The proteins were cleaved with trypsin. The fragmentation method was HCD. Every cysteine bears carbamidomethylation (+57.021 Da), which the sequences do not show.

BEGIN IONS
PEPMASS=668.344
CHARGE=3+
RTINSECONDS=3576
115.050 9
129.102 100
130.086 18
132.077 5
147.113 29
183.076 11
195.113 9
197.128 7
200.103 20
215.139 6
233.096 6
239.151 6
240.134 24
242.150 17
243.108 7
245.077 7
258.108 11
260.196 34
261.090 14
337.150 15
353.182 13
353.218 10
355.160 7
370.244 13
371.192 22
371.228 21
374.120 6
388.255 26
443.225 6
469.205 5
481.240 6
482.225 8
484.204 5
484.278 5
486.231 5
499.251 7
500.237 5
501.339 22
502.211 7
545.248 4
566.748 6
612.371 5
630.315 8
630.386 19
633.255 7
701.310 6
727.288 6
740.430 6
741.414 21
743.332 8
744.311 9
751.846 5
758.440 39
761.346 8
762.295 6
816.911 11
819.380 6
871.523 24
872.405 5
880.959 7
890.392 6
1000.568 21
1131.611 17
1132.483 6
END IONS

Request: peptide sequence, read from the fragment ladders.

Precursor at m/z 668.344 and 3+, hence neutral mass 2002.010 Da.

y series (read from the C-terminus; start 19.018, water plus a proton):
y1 147.113: +128.095 = K
y2 260.196: +113.083 = L/I
y3 388.255: +128.059 = Q
y4 501.339: +113.084 = L/I
y5 630.386: +129.047 = E
y6 758.440: +128.054 = Q
y7 871.523: +113.083 = L/I
y8 1000.568: +129.045 = E
y9 1131.611: +131.043 = M
Delta (MH+ - last y): 871.41 = an unread stretch

We read the b series from the N-terminus, starting from a proton (1.007):
b(n) 115.050: +114.043 = maybe N, or G + G
b(n) 243.108: +128.058 = Q
b(n) 486.231: +243.123 = possibly D + K, or R + S
b(n) 744.311: +258.080 = maybe E + E
b(n) 872.405: +128.094 = K
b(n) 1132.483: +260.078 = possibly E + M

Combined: [114.043]Q[243.123][258.080]KMELQELQLK. These steps give only the mass of each gap. Mass does not tell L from I, so L stands for either.

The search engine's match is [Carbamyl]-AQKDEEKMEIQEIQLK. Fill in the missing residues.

114.043 = [Carbamyl]-A (calculated 114.043)
243.123 = KD (calculated 243.122)
258.080 = EE (calculated 258.085)
Total: 2002.004 Da calculated, 2002.010 Da from the precursor.

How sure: 99%
Fragment ions: b1 = 115.050; y1-H2O = 129.102; y1-NH3 = 130.086; y1 = 147.113; int(ME-CO) = 233.096; int(IQ) = 242.150; b2 = 243.108; int(DE) = 245.077; int(QE) = 258.108; y2 = 260.196; int(ME) = 261.090; int(EIQ-H2O) = 353.182; y3-H2O = 370.244; int(EIQ) = 371.192; y3-NH3 = 371.228; int(DEE) = 374.120; y3 = 388.255; b4-NH3 = 469.205; int(IQEI) = 484.278; b4 = 486.231; int(QEIQ) = 499.251; int(EIQE) = 500.237; y4 = 501.339; int(KDEE) = 502.211; b9 2+ = 566.748; y5-H2O = 612.371; y5 = 630.386; b6-NH3 = 727.288; y6-H2O = 740.430; y6-NH3 = 741.414; b12-NH3 2+ = 743.332; b6 = 744.311; b12 2+ = 751.846; y6 = 758.440; y13 2+ = 816.911; y7 = 871.523; b7 = 872.405; y14 2+ = 880.959; y8 = 1000.568; y9 = 1131.611; b9 = 1132.483